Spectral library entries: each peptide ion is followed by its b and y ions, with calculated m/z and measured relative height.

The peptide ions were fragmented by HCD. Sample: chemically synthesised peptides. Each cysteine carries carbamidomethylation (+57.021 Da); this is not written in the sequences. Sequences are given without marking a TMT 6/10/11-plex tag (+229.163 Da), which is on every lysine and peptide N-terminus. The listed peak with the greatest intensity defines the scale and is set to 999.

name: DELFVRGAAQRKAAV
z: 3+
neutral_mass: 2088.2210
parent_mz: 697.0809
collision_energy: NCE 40
       M/Z   Relative        Ion
================================
   345.197        888        b1+
   474.240        999        b2+
   495.285        426       b6++
   550.841        222       y9++
   587.324        574        b3+
   617.418        389        y4+
   734.392        555        b4+
   736.912        259      b11++
   751.959        240      y12++
   808.502        555      y13++
   833.461        370        b5+
   873.023        943      y14++
  1100.674        351        y9+

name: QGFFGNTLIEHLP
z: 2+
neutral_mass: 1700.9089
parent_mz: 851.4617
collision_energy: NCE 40
       M/Z   Relative        Ion
================================
   116.071         70        y1+
   229.155         50        y2+
   358.229        240        b1+
   415.250        130        b2+
   562.319        519        b3+
   709.387        460        b4+
   737.388         30      b11++
   766.409        300        b5+
   880.451        559        b6+
   981.499        999        b7+
  1094.583        749        b8+
  1207.667        410        b9+
  1336.710        380       b10+

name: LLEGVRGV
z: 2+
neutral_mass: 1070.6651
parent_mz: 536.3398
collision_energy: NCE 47
       M/Z   Relative        Ion
================================
   118.086         90        y1+
   175.108        110        y2+
   331.209        130        y3+
   343.254        999        b1+
   430.277         40        y4+
   449.290         40       b6++
   456.338        669        b2+
   487.299        729        y5+
   585.381        450        b3+
   616.341        100        y6+
   642.402        819        b4+
   729.425        180        y7+
   741.471        120        b5+

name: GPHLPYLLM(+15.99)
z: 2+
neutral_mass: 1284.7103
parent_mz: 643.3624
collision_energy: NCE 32
       M/Z   Relative        Ion
================================
   166.053        260        y1+
   279.137        270        y2+
   287.192         30        b1+
   317.697        230       b4++
   366.224        150       b5++
   392.221         50        y3+
   447.755        809       b6++
   504.297        440       b7++
   521.303        440        b3+
   560.839         80       b8++
   634.387        999        b4+
   652.337        180        y5+
   731.440         30        b5+
   765.422         20        y6+
   894.503        220        b6+
  1007.588        230        b7+
  1120.672         60        b8+

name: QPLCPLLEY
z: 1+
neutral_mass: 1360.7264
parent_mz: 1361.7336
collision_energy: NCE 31
       M/Z   Relative        Ion
================================
   358.229        989        b1+
   424.208         20        y3+
   455.282        130        b2+
   568.366        420        b3+
   634.345        230        y5+
   728.396        999        b4+
   794.375         90        y6+
   825.449         50        b5+
   938.533        430        b6+
  1004.512        190        y8+
  1051.617        320        b7+
  1180.660        290        b8+

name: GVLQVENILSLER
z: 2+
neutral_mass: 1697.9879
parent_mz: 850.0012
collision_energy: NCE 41
       M/Z   Relative        Ion
================================
   175.119        799        y1+
   287.192        719        b1+
   304.162         90        y2+
   386.260        789        b2+
   417.246         90        y3+
   499.344        490        b3+
   504.278        160        y4+
   617.362        140        y5+
   627.403        999        b4+
   726.471        390        b5+
   730.446         80        y6+
   844.489        310        y7+
   855.514        390        b6+
   969.557        649        b7+
   973.531        190        y8+
  1072.600        210        y9+
  1082.641        170        b8+
  1195.725         50        b9+
  1200.658        180       y10+
  1282.757         30       b10+
  1313.742        230       y11+
  1412.811         60       y12+

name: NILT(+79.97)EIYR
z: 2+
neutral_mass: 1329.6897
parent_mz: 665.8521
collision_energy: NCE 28
       M/Z   Relative        Ion
================================
   175.119        789        y1+
   338.182        539        y2+
   344.213        370        b1+
   451.266        599        y3+
   457.297        290        b2+
   570.381        360        b3+
   580.309        999        y4+
   880.438        130        b5+
   987.491         60        y7+
   993.522        170        b6+
  1156.585         90        b7+

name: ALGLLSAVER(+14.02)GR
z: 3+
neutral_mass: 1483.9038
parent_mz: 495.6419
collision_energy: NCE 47
       M/Z   Relative        Ion
================================
   175.119        150        y1+
   201.632         70       y3++
   232.140        120        y2+
   266.154         10       y4++
   301.207        260        b1+
   315.688         20       y5++
   351.206         20       y6++
   394.722         20       y7++
   402.257         20        y3+
   414.291        230        b2+
   451.264         30       y8++
   471.313        999        b3+
   536.317         30      y10++
   584.397        450        b4+
   592.859         40      y11++
   697.481         70        b5+
   701.405         20        y6+
   784.513         40        b6+
   788.437         40        y7+
   901.521         20        y8+

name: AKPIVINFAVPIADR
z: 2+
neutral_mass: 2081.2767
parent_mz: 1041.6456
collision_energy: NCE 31
       M/Z   Relative        Ion
================================
   175.119        919        y1+
   301.207        140        b1+
   361.183         60        y3+
   571.320        430        y5+
   597.902        100       b7++
   658.465        999        b2+
   670.388        100        y6+
   671.437        180       b8++
   706.955        430       b9++
   741.425         70        y7+
   756.489        420      b10++
   868.602        110        b4+
   891.546        450      y14++
   967.670        190        b5+
  1080.755        100        b6+
  1115.621         80       y10+
  1214.689         60       y11+
  1412.903         80        b9+
  1424.826        370       y13+
  1511.971        140       b10+

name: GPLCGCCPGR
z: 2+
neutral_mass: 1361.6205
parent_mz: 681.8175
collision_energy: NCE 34
       M/Z   Relative        Ion
================================
   175.119        513        y1+
   232.140         39        y2+
   287.192        999        b1+
   329.193        723        y3+
   384.244         53        b2+
   433.657         13       y7++
   489.224        131        y4+
   497.328        421        b3+
   538.725        171       y9++
   649.254         66        y5+
   657.359        342        b4+
   706.276        342        y6+
   714.381        210        b5+
   866.307        250        y7+
   874.411        302        b6+
   979.391         53        y8+
  1034.442        526        b7+
  1076.443        394        y9+
  1188.516        158        b9+

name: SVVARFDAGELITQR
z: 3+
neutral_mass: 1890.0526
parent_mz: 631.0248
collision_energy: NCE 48
       M/Z   Relative        Ion
================================
   175.119        999        y1+
   259.158        100       y4++
   303.178        150        y2+
   317.202        480        b1+
   371.742        140       b5++
   404.225        210        y3+
   416.271        919        b2+
   445.276         10       b6++
   502.790        380       b7++
   515.339        729        b3+
   517.309        170        y4+
   538.309         60       b8++
   566.819        160       b9++
   586.376        300        b4+
   630.393        200        y5+
   631.341        559      b10++
   687.883         90      b11++
   744.425         10      b12++
   759.436         40        y6+
   816.457        130        y7+
   887.495        200        y8+
  1002.521         60        y9+
  1149.590         40       y10+
  1261.674         30       b10+

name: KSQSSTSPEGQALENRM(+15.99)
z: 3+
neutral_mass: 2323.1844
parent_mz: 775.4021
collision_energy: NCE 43
       M/Z   Relative        Ion
================================
   166.053         70        y1+
   294.218        140       b1++
   322.154         40        y2+
   337.734        210       b2++
   401.763        579       b3++
   436.197        170        y3+
   445.279        669       b4++
   488.795        999       b5++
   539.319        809       b6++
   565.240         60        y4+
   582.835        989       b7++
   587.428        330        b1+
   631.361         30       b8++
   674.460        110        b2+
   678.324         70        y5+
   695.883        380       b9++
   724.393        250      b10++
   749.361         90        y6+
   788.423        420      b11++
   802.519        150        b3+
   823.941        210      b12++
   880.483         50      b13++
   889.551        100        b4+
   934.441         60        y8+
   945.004         30      b14++
   976.583        150        b5+
  1002.026         50      b15++
  1077.630        130        b6+
  1164.662        200        b7+
  1390.758         40        b9+
  1447.779         30       b10+

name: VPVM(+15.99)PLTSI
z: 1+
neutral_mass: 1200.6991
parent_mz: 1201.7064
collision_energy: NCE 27
       M/Z   Relative        Ion
================================
   320.182         20        y3+
   329.239        579        b1+
   426.291         30        b2+
   525.360        260        b3+
   530.318        390        y5+
   672.395        679        b4+
   677.354        120        y6+
   769.448         20        b5+
   873.475        999        y8+
   882.532        200        b6+
   983.580        220        b7+
  1070.612        140        b8+

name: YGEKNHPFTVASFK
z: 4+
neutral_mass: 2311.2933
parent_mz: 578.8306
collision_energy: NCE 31
       M/Z   Relative        Ion
================================
   262.176         30       y2++
   305.692         20       y3++
   376.276        220        y1+
   396.557        170      b6+++
   428.908         60      b7+++
   468.781         20       b4++
   477.931        270      b8+++
   511.614        240      b9+++
   523.344        210        y2+
   525.803        220       b5++
   544.636        120     b10+++
   563.329         70       y8++
   568.315        180     b11+++
   594.332        999       b6++
   597.326         40     b12+++
   610.376        470        y3+
   681.413        490        y4+
   716.393         40       b8++
   766.917         40       b9++
   780.482        150        y5+
   816.451         30      b10++
   851.969         30      b11++
   881.529        210        y6+
   895.486         10      b12++
  1028.598         30        y7+
  1125.651         10        y8+